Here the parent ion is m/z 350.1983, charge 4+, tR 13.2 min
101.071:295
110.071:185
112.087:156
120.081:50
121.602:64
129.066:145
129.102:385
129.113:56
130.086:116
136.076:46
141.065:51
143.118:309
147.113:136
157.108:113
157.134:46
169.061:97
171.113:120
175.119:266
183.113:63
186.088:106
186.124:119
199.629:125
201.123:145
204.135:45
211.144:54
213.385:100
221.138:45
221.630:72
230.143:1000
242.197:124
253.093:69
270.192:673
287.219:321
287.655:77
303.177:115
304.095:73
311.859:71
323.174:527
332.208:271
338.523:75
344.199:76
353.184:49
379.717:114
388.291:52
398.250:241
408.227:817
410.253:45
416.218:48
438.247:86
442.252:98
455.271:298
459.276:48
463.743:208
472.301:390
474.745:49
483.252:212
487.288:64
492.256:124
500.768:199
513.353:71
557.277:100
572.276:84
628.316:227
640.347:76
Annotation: 175.119 = y1, 459.276 = y3, 230.143 = y3^2, 287.655 = y4^2, 323.174 = y5^2, 379.717 = y6^2, 408.227 = y7^2, 500.768 = y9^2, 270.192 = b2, 398.250 = b3, 199.629 = b3^2, 455.271 = b4, 640.347 = b6, 157.108 = y1-18, 442.252 = y3-17, 221.630 = y3-17^2, 557.277 = y4-17, 628.316 = y5-17, 463.743 = y8-17^2, 492.256 = y9-17^2, 438.247 = b4-17, 129.113 = a1, 242.197 = a2, 143.118 = internal GI-28, 171.113 = internal GI, 186.088 = internal QG, 101.071 = Q immonium, 112.087 = R-17 immonium
Assignment: RLQGQGIADQRR
Confidence in the match: 0.99
PTMs: none | Theoretical neutral mass: 1396.7647 Da | Backbone bonds with an ion: 9 of 11 | Residues the ladder does not order: R1-L2, Q10-R11

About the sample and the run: The sample is from Maribacter sp. MAR_2009_72. Conditions of this sample: strain: MAR_2009_72 (DSM 29384); material: cells; medium: HaHa_100V with 0.3 g/L casamino acids; treatment: galactose; dose: 2 g/L; time: harvest at OD600 0.25. Enzyme: trypsin. Fragmentation was carried out by HCD, with Q Exactive HF as the instrument.